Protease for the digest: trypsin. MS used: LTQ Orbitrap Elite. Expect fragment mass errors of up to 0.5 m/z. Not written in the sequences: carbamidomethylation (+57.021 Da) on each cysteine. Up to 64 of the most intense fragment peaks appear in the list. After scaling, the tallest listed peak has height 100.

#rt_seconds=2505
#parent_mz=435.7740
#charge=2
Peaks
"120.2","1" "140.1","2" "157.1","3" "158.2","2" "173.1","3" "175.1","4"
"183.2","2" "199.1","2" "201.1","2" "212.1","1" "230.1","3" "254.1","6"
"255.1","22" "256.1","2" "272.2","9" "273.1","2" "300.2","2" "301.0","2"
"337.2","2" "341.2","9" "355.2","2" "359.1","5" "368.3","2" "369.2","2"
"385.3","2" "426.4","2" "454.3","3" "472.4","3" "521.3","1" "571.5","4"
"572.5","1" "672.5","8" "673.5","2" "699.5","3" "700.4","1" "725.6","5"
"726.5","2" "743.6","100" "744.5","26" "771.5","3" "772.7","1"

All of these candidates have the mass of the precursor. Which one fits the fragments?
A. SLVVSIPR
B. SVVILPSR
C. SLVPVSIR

A

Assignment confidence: 0.99
Ions assigned: 157.1 y1-H2O | 173.1 a2 | 175.1 y1 | 254.1 y2-H2O | 255.1 y2-NH3 | 272.2 y2 or a3 | 300.2 b3 | 368.3 y3-NH3 | 385.3 y3 | 454.3 y4-H2O | 472.4 y4